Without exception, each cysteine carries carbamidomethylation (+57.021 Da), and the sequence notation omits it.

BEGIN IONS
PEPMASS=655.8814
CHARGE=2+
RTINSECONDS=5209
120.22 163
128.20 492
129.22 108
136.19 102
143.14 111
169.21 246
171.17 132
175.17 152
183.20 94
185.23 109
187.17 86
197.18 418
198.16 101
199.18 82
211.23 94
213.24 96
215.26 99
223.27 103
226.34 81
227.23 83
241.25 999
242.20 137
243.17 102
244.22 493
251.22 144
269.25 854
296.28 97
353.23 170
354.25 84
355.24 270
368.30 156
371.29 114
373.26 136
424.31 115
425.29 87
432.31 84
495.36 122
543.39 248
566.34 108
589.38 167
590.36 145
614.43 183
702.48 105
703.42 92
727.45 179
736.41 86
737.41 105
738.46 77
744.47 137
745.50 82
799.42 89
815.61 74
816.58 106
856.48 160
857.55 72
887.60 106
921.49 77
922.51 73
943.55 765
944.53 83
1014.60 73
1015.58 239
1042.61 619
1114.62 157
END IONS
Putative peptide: (+42.01)-LLVSELAGIEPK [fair, 65%]
Neutral mass: 1309.748 Da
Assigned peaks:
- a1, 128.20
- y2-NH3, 227.23
- a2, 241.25
- y2, 244.22
- b2-H2O, 251.22
- b2, 269.25
- y3-H2O or y7-H2O++, 355.24
- b3, 368.30
- y3, 373.26
- y5, 543.39
- b5-H2O, 566.34
- y6, 614.43
- y7, 727.45
- y8, 856.48
- y8 isotope, 857.55
- b9-NH3, 921.49
- y9, 943.55
- y9 isotope, 944.53
- y10, 1042.61

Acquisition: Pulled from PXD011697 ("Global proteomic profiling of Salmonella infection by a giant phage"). Sample details: organism: Salmonella enterica serovar Typhimurium; material: cells; medium: M9CA medium with glucose. Digestion of the proteins employed trypsin. Spectra from Orbitrap Fusion Lumos. Fragments were measured at unit resolution, so match them within 0.5 m/z.